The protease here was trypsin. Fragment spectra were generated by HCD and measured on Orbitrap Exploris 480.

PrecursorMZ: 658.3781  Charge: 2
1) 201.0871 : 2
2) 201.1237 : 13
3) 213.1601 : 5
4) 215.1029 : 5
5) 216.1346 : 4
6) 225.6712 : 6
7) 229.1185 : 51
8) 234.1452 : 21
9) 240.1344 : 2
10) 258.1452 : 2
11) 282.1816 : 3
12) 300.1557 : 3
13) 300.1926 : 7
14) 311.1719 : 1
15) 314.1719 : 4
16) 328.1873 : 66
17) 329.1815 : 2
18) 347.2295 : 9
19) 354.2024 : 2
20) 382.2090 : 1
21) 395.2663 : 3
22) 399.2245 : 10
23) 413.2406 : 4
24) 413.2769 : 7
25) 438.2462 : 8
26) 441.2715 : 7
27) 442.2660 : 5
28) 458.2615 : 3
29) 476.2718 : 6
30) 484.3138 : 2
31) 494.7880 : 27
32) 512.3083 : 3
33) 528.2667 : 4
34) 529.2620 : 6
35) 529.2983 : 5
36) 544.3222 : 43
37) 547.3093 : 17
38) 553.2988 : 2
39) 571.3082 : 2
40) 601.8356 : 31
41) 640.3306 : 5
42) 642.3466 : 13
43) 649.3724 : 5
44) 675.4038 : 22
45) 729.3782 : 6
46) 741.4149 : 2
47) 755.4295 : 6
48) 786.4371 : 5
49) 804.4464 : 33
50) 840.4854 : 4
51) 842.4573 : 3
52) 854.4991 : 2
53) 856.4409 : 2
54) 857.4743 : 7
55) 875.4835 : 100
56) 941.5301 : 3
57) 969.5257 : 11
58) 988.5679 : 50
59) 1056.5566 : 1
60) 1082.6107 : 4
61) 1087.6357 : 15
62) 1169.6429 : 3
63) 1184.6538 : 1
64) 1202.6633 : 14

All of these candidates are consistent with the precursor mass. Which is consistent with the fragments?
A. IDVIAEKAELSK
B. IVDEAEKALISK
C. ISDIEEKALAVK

A: IDVIAEKAELSK.

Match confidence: 0.99
Peak annotations: 875.48: y8, 328.19: b3, 229.12: b2, 988.57: y9, 544.32: y10(2+), 804.45: y7, 601.84: y11(2+), 494.79: y9(2+), 675.40: y6, 234.15: y2, 547.31: y5, 1087.64: y10, 1202.66: y11, 201.12: a2, 969.53: b9, 399.22: int(DVIA), 347.23: y3, 438.25: y8(2+), 413.28: a4, 441.27: b4, 857.47: y8-H2O, 300.19: a3, 476.27: y4, 215.10: int(DV), 786.44: y7-H2O, 442.27: int(IAEK), 649.37: p-H2O(2+), 529.30: y5-H2O, 213.16: int(VI), 413.24: int(VIAE), 1082.61: b10, 840.49: b8, 216.13: y2-H2O, 314.17: int(IAE), 512.31: b5, 941.53: a9, 1169.64: b11, 458.26: y4-H2O, 484.31: a5, 201.09: int(AE), 240.13: int(EK-H2O), 329.18: int(AEK), 258.15: int(EK), 1184.65: y11-H2O, 311.17: int(AEK-H2O)